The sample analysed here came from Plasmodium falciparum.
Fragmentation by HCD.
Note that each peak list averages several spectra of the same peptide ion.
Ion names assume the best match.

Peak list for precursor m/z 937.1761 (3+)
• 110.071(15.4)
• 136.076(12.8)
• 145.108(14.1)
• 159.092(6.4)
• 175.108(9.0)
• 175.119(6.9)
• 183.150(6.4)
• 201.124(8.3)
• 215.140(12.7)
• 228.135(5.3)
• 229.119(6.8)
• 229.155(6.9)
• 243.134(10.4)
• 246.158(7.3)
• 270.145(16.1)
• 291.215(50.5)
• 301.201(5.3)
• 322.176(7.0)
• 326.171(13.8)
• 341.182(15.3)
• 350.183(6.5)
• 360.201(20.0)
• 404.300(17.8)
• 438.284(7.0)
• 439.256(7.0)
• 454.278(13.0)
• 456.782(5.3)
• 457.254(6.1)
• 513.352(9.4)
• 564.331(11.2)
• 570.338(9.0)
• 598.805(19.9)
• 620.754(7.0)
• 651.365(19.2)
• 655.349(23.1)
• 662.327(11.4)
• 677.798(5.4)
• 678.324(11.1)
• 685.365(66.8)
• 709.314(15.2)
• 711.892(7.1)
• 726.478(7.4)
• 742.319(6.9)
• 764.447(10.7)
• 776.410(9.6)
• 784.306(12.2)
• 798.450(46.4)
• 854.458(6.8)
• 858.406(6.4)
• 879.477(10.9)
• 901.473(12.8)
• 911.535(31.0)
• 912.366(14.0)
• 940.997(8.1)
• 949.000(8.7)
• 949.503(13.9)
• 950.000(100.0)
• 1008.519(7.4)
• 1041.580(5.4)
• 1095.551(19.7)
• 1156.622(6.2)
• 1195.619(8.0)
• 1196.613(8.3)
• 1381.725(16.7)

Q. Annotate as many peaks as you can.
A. 291.22 = y1; 454.28 = y2; 726.48 = y3; 456.78 = y4++; 1156.62 = y6; 901.47 = y12++; 950.00 = y13++; 246.16 = b1; 360.20 = b2; 457.25 = b3; 570.34 = b4; 685.37 = b5; 798.45 = b6; 911.54 = b7; 941.00 = y13-H2O++; 201.12 = int. SL; 229.12 = int. LD; 326.17 = int. PLD; 439.26 = int. PLDL; 136.08 = immonium Y; 159.09 = immonium W; 145.11 = cleaved tag

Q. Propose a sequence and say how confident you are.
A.
  [iTRAQ4plex]-TNPLDLLPPSNFSLDEWK[iTRAQ4plex]YK[iTRAQ4plex] | almost certain, 99%

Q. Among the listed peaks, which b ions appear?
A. b1, b2, b3, b4, b5, b6 and b7.

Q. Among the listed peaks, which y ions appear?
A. y1, y2, y3, y4, y6, y12 and y13.

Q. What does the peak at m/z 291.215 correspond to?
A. m/z 291.215 is due to y1, that is, the last residue (K), charge 1+.